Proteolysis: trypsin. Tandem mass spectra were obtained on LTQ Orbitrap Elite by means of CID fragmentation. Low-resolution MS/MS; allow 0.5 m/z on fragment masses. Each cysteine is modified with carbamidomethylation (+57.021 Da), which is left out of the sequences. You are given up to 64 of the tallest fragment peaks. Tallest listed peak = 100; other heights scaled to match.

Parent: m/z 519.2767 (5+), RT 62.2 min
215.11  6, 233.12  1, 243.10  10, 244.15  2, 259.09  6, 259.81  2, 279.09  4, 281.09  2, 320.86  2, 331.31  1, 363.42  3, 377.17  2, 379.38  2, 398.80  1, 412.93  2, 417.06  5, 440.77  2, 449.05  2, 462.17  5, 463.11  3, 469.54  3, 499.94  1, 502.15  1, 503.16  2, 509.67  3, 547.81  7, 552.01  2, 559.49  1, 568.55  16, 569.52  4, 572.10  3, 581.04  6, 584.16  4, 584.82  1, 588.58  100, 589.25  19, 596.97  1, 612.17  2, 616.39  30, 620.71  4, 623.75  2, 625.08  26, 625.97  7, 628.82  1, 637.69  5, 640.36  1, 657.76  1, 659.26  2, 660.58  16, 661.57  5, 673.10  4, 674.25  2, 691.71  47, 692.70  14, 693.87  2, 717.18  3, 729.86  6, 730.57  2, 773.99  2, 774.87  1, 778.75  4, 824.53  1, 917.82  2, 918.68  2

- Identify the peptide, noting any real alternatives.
  #1 LEYDPNRSANIALVLYKDGERR, probability 0.99

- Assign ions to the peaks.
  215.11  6 a2, 233.12  1 n/a, 243.10  10 b2, 244.15  2 n/a, 259.09  6 n/a, 259.81  2 n/a, 279.09  4 n/a, 281.09  2 n/a, 320.86  2 n/a, 331.31  1 n/a, 363.42  3 n/a, 377.17  2 n/a, 379.38  2 n/a, 398.80  1 n/a, 412.93  2 n/a, 417.06  5 n/a, 440.77  2 n/a, 449.05  2 n/a, 462.17  5 n/a, 463.11  3 n/a, 469.54  3 n/a, 499.94  1 n/a, 502.15  1 n/a, 503.16  2 n/a, 509.67  3 n/a, 547.81  7 n/a, 552.01  2 n/a, 559.49  1 n/a, 568.55  16 y9^2, 569.52  4 n/a, 572.10  3 n/a, 581.04  6 n/a, 584.16  4 n/a, 584.82  1 n/a, 588.58  100 n/a, 589.25  19 n/a, 596.97  1 n/a, 612.17  2 n/a, 616.39  30 n/a, 620.71  4 n/a, 623.75  2 n/a, 625.08  26 y10^2, 625.97  7 n/a, 628.82  1 n/a, 637.69  5 n/a, 640.36  1 n/a, 657.76  1 n/a, 659.26  2 n/a, 660.58  16 y11^2, 661.57  5 n/a, 673.10  4 n/a, 674.25  2 n/a, 691.71  47 y18^3, 692.70  14 n/a, 693.87  2 n/a, 717.18  3 y12^2, 729.86  6 n/a, 730.57  2 n/a, 773.99  2 n/a, 774.87  1 n/a, 778.75  4 n/a, 824.53  1 n/a, 917.82  2 n/a, 918.68  2 n/a

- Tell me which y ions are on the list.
  y9, y10, y11, y12 and y18.

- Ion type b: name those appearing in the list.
  b2.